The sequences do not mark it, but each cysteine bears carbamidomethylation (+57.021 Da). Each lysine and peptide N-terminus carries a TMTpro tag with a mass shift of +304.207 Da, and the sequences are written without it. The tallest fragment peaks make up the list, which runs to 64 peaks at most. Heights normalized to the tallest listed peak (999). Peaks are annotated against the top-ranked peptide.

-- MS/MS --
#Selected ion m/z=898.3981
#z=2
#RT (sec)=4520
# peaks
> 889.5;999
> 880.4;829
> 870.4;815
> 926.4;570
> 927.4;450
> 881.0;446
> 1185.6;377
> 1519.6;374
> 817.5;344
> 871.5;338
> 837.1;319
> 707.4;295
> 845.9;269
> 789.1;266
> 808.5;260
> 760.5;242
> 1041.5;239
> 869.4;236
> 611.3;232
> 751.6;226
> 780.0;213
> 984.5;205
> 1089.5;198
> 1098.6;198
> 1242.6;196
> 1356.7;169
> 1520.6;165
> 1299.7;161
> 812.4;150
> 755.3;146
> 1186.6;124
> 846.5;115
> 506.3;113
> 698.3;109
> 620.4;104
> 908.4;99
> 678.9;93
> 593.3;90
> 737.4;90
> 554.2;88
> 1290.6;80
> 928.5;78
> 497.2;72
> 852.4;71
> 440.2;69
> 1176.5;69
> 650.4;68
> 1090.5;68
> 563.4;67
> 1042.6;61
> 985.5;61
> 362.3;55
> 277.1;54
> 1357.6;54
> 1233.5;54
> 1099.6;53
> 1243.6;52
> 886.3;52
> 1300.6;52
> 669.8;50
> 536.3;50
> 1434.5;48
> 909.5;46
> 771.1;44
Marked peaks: 277.1: y4; 440.2: y5 +Y; 497.2: y6 +G; 554.2: y7 +G; 611.3: y8 +G; 698.3: y9 +S; 755.3: y10 +G; 812.4: y11 +G; 869.4: y12 +G; 926.4: y13 +G; 1089.5: y14 +Y; 1176.5: y15 +S; 1233.5: y16 +G; 1290.6: y17 +G; 1434.5: y19 +GS; 362.3: b1 +G; 506.3: b3 +GS; 563.4: b4 +G; 620.4: b5 +G; 707.4: b6 +S; 870.4: b7 +Y; 984.5: b9 +GG; 1041.5: b10 +G; 1098.6: b11 +G; 1185.6: b12 +S; 1242.6: b13 +G; 1299.7: b14 +G; 1356.7: b15 +G; 1519.6: b16 +Y; 536.3: y7-H2O; 593.3: y8-H2O; 737.4: y10-H2O; 908.4: y13-H2O; 852.4: b7-H2O; 889.5: precursor-H2O^2; 871.5: b7 M+1; 985.5: b9 M+1; 1042.6: b10 M+1; 1090.5: y14 M+1; 1099.6: b11 M+1; 1186.6: b12 M+1; 1243.6: b13 M+1; 1300.6: b14 M+1; 1357.6: b15 M+1; 1520.6: b16 M+1
Sequences that fit: {"GGSGGSYGGGGSGGGYGGGS": "99%"}
Modifications: only the fixed ones; Formula: C66[13C]7H107N21[15N]2O30; Explained intensity: 64%; Bond coverage: 15 of 19; Termini: one end was not made by the enzyme; Order taken from the database: G2-S3, G17-S20

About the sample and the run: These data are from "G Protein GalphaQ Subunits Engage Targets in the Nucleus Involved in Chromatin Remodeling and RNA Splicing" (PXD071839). Sample species: Homo sapiens. Biotin labeling (500 µM, 1 h), streptavidin pulldown, on-bead trypsin digestion, TMT10plex labeling, high-pH reversed-phase fractionation into 8 fractions; nano-LC C18 on Orbitrap Fusion with multinotch SPS-MS3; Proteome Discoverer 2.4. Sample conditions: strain: HEK293A; material: cells; extract: streptavidin pulldown of biotinylated proteins; multiplexed conditions: Galphaq(Q209L)-TurboID, Galphaq(wild type)-TurboID, TurboID-CaaX control. Enzymatic digestion was performed using trypsin. Instrument: Orbitrap Fusion; fragmentation: CID. Fragment tolerance: 0.5 m/z.